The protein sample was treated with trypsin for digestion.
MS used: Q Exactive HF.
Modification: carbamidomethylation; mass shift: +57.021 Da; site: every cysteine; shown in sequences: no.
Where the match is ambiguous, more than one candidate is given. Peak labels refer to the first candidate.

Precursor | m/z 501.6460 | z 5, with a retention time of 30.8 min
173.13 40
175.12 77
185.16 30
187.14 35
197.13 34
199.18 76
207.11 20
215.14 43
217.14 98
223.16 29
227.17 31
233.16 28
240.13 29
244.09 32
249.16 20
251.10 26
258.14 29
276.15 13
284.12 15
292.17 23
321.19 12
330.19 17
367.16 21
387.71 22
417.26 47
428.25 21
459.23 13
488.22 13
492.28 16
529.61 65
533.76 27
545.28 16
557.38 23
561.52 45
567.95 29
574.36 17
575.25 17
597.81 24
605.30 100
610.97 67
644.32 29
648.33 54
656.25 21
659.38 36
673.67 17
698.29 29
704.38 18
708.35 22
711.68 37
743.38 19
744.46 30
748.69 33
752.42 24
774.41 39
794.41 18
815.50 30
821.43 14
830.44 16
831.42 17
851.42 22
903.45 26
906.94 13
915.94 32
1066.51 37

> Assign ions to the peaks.
y1 = 175.12, y3 = 417.26, y5 = 659.38, y5++ = 330.19, y6 = 774.41, y6++ = 387.71, y7 = 903.45, y8 = 1066.51, y8++ = 533.76, y9++ = 597.81, y10++ = 648.33, y12+++ = 529.61, y13++ = 851.42, y13+++ = 567.95, y14++ = 915.94, y14+++ = 610.97, b4 = 488.22, b5 = 575.25, y5-H2O++ = 321.19, y14-H2O++ = 906.94, a2 = 217.14

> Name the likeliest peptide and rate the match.
IMQDSVEDYKTKYEDEINKR
Estimated probability: 99%
Not ruled out: none found